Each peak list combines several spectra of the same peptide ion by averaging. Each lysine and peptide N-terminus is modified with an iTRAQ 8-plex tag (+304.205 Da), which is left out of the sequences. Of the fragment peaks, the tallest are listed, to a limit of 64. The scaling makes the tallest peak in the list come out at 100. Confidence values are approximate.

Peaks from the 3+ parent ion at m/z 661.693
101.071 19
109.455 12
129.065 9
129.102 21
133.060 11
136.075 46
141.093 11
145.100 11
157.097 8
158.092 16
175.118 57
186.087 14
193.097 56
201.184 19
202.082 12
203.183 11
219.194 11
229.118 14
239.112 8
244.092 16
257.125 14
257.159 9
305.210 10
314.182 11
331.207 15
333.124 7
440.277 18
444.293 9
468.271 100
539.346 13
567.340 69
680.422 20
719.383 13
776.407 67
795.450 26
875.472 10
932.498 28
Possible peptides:
1. YVLDQQGVGGSMIGVR - 99%
Molecular formula: C79[13C]7H143N24[15N]O26S; Calculated mass: 1982.0562 Da; Share of listed intensity explained: 81%
Explained peaks: b1 at 468.271; b2 at 567.340; y8 at 776.407; y1 at 175.118; immonium Y at 136.075; y10 at 932.498; b4 at 795.450; int(GV-CO) at 129.102; b3 at 680.422; immonium Q at 101.071; a1 at 440.277; y1-NH3 at 158.092; int(DQ) at 244.092; y3 at 331.207; int(LD) at 229.118; int(QG) at 186.087; int(QQ) at 257.125; a2 at 539.346; y7 at 719.383; int(GGS) at 202.082; y3-NH3 at 314.182; y9 at 875.472; cleaved tag at 305.210; y4 at 444.293; y2-NH3 at 257.159; int(GV) at 157.097; int(GGSM) at 333.124

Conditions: Source organism: Arabidopsis thaliana. Ions fragmented via HCD.